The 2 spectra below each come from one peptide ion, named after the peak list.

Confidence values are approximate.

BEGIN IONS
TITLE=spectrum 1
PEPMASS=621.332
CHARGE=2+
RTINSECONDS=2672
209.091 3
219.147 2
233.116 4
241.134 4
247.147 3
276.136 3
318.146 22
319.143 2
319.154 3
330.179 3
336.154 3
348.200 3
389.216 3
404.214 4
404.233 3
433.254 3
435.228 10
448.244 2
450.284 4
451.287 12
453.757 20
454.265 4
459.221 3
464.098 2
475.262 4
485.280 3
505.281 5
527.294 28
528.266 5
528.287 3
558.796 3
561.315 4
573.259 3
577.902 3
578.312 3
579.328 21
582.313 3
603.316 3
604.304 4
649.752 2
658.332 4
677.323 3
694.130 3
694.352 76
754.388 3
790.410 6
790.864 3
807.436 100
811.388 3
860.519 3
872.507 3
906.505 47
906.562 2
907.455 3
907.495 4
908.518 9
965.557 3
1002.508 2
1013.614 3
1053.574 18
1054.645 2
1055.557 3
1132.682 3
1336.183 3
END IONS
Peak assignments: 318.15 (b3-H2O) | 336.15 (b3) | 404.21 (y6++) | 433.25 (y3-NH3) | 435.23 (b4) | 450.28 (y3) | 453.76 (y7++) | 527.29 (y8++) | 561.32 (y4-H2O) | 579.33 (y4) | 677.32 (y5-NH3) | 694.35 (y5) | 790.41 (y6-NH3) | 807.44 (y6) | 906.51 (y7) | 1053.57 (y8)
Top hit: STFVLDEFKR
Confidence in the match: 99%
Intensity explained: 69%; Precursor neutral mass: 1240.649 Da; Residues whose order the peaks leave open: S1-T2, F8-R10

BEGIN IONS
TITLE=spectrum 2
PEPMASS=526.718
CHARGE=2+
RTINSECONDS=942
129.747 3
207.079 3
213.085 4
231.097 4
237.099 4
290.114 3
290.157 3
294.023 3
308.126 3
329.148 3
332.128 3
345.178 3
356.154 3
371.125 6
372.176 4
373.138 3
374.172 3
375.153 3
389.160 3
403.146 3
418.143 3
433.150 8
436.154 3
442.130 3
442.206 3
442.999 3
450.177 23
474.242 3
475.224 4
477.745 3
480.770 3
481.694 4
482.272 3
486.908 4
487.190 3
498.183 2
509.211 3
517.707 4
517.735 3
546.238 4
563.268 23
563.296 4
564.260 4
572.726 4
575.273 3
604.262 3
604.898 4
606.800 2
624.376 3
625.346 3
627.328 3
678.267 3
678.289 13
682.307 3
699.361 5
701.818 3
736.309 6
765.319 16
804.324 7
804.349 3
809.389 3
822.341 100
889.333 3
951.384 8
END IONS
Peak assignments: 213.09 (b2-H2O) | 231.10 (b2) | 375.15 (b4) | 433.15 (y3-NH3) | 450.18 (y3) | 546.24 (y4-NH3) | 678.29 (y5) | 765.32 (y6) | 804.32 (y7-H2O) | 822.34 (y7) | 951.38 (y8)
Top hit: TEGSDLC(cam)DR
Confidence in the match: 99%
Intensity explained: 50%; Precursor neutral mass: 1051.421 Da; Residues whose order the peaks leave open: D5-L6, C7-R9

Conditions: The sample comes from Homo sapiens. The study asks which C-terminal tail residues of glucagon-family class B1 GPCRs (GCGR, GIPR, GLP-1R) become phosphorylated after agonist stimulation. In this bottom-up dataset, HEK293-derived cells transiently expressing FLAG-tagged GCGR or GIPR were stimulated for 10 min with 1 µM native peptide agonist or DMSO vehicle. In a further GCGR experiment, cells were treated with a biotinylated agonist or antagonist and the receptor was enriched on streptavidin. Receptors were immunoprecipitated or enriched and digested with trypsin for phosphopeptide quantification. Experimental condition: strain: FreeStyle 293-F; material: cells; treatment: glucagon (1-29); dose: 1 µM; time: 10 min. The sample was digested using trypsin.